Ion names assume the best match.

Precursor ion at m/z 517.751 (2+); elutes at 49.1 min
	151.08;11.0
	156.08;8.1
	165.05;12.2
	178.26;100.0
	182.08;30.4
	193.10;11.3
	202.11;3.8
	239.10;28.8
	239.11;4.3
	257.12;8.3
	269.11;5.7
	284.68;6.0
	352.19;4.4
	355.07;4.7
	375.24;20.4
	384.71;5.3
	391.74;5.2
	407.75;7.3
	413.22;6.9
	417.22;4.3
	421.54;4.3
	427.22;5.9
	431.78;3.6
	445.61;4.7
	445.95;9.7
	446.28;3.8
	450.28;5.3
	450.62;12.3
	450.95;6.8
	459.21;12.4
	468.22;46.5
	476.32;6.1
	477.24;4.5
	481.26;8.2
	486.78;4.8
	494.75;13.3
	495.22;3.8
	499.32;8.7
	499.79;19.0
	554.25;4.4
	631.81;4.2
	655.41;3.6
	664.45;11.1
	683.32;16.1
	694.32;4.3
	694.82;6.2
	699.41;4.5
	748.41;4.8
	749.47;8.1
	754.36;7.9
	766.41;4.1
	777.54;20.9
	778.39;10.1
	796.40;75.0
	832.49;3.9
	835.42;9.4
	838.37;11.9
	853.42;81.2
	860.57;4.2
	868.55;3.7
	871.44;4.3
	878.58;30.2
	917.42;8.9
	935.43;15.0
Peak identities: y1 = 182.08 | y2 = 239.10 | y3 = 352.19 | b8++ = 427.22 | y8-H2O++ = 459.21 | y8++ = 468.22 | b4 = 481.26 | y5 = 554.25 | b6 = 683.32 | b7-H2O = 778.39 | b7 = 796.40 | b8-H2O = 835.42 | y7 = 838.37 | b8 = 853.42 | y8-H2O = 917.42 | y8 = 935.43
What it could be:
  VPFHSDLGY - almost certain
Modifications: none; Intensity explained: 44%; Backbone bonds with an ion: 6 of 8; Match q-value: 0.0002; Organism: Homo sapiens; Precursor neutral mass: 1033.487 Da

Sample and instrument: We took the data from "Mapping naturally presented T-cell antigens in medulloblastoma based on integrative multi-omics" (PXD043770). Sample origin: Homo sapiens. Conditions of this sample: material: brain tumor tissue; clinical group: medulloblastoma; extract: HLA class I immunoprecipitation (W6/32). These peptides were analyzed without prior protease digestion. MS2 spectra: CID, acquired on Orbitrap Fusion Lumos.